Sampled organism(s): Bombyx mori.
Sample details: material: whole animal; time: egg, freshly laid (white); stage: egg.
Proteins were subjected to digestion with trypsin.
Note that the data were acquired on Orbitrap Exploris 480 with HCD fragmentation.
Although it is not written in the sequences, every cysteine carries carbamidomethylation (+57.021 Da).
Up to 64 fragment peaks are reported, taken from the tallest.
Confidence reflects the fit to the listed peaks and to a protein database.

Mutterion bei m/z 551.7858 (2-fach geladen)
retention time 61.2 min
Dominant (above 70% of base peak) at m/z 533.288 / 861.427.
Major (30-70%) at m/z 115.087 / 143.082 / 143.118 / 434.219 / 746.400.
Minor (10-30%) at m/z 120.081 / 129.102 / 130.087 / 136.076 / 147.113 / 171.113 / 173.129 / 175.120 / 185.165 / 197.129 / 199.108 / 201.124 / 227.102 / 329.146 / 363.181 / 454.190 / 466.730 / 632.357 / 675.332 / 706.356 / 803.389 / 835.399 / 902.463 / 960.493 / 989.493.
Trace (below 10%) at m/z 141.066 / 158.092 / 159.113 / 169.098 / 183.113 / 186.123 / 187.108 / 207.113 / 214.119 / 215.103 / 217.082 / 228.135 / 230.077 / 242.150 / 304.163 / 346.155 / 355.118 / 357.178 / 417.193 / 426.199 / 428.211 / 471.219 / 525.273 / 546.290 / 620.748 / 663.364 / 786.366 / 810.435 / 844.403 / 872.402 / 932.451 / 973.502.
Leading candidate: AAVDNVVAGMR 99%
Modifications: none
Elemental formula: C45H79N15O15S
Monoisotopic mass: 1101.5601 Da
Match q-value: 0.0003
Neutral mass: 1101.557 Da
Peak identities:
533.288 → y5
861.427 → y8
746.400 → y7
434.219 → y4
143.082 → b2
115.087 → a2
143.118 → AV-CO internal
175.120 → y1
632.357 → y6
960.493 → y9
329.146 → VDN internal
363.181 → y3
454.190 → b5-NH3
171.113 → AV internal
844.403 → y8-NH3
215.103 → VD internal
242.150 → b3
230.077 → DN internal
357.178 → b4
346.155 → y3-NH3
187.108 → VD-CO internal
186.123 → NV-CO internal
417.193 → y4-NH3
228.135 → VAG internal
158.092 → y1-NH3
471.219 → b5
214.119 → NV internal